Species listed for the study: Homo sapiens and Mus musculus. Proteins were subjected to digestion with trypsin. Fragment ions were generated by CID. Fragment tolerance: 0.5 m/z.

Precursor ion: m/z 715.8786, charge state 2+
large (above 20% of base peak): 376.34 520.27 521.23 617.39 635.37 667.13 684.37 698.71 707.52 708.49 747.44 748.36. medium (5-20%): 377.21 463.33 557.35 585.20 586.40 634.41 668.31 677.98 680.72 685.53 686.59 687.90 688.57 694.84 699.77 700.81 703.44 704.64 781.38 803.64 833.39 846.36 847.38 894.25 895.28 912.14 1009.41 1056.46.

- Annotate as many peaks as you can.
  684.37: b6, 617.39: y4-NH3, 747.44: y5, 520.27: y3, 376.34: y1, 634.41: y4, 463.33: y2, 685.53: b6+i, 585.20: b5

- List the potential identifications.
  SGNYYVLNGSK(+229.16)
Estimated confidence: 99%

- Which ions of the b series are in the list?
  b5 and b6.

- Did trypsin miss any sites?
  It has none.

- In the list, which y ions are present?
  y1, y2, y3, y4 and y5.